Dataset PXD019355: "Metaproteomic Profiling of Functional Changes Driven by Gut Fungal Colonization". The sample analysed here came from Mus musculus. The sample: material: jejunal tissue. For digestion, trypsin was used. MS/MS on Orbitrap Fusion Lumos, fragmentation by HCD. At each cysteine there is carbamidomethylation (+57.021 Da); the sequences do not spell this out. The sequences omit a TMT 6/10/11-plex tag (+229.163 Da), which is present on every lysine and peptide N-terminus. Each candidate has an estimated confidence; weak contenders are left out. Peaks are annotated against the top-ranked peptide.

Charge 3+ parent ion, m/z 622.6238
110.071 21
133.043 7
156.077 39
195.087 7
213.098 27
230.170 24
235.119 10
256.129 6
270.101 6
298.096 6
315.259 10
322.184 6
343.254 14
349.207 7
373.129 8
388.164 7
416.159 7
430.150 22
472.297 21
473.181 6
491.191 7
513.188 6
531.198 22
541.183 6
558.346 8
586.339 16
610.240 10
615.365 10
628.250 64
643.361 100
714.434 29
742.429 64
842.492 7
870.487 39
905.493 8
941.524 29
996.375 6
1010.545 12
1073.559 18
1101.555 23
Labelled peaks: y1 +H = 156.077, y2 +G = 213.098, y3 +C = 373.129, y4 +G = 430.150, y5 +T = 531.198, y6 +P = 628.250, y9 +ACH = 996.375, b1 +I = 343.254, b2 +E = 472.297, b3 +N = 586.339, b4 +G = 643.361, b5 +V = 742.429, b6 +Q = 870.487, b7 +A = 941.524, b8 +C = 1101.555, y2-H2O = 195.087, y5-H2O = 513.188, y6-H2O = 610.240, a1 = 315.259, a3 = 558.346, a4 = 615.365, a5 = 714.434, a6 = 842.492, a8 = 1073.559, int. HP = 235.119, int. PTG = 256.129, int. CH-CO = 270.101, int. CH = 298.096, int. PTGC = 416.159, int. PTGCG = 473.181, imm(H) = 110.071, imm(C(cam)) = 133.043, whole tag = 230.170
Leading candidate: IENGVQACHPTGCGH
Reliability: confident, 99%
Alternatives: nothing close
Intensity explained: 93% | Backbone bonds with an ion: 14 of 14 | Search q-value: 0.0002 | Protein: Mucin-2 (Fcgbp, E9Q9C6) | Species: Mus musculus | Measured neutral mass: 1864.850 Da | Specificity: one end was not made by the enzyme